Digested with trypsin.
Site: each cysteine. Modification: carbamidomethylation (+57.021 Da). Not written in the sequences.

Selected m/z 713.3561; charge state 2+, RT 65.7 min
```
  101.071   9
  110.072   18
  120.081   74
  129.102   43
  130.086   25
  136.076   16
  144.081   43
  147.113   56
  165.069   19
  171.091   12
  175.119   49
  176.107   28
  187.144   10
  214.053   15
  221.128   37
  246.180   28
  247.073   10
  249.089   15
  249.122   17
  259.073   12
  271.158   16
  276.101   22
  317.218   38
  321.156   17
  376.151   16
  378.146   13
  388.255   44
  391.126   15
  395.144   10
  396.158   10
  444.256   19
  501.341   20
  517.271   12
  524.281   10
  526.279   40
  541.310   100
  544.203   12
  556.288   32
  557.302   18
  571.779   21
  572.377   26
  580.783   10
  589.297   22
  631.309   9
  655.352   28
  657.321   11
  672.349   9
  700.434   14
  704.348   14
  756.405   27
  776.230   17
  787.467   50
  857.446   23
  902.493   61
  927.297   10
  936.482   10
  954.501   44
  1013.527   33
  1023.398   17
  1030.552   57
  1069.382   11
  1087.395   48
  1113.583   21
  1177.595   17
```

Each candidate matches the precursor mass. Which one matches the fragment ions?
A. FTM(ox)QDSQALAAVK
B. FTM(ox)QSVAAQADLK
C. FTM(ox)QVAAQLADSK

The answer is A.

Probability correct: 0.99
Labelled peaks: imm Q at 101.071; imm F at 120.081; y1-H2O at 129.102; y1-NH3 at 130.086; y1 at 147.113; a2 at 221.128; y2 at 246.180; internal TM(ox) at 249.089; b2 at 249.122; internal M(ox)Q at 276.101; y3 at 317.218; b3-H2O at 378.146; y4 at 388.255; internal M(ox)QD at 391.126; b3 at 396.158; y5 at 501.341; y11-CH4SO²⁺ at 557.302; y6 at 572.377; y11-NH3²⁺ at 580.783; y11²⁺ at 589.297; y12-NH3²⁺ at 631.309; y7 at 700.434; precursor-H2O²⁺ at 704.348; y8 at 787.467; y9 at 902.493; y10-NH3 at 1013.527; y10 at 1030.552; y11-CH4SO at 1113.583; y11 at 1177.595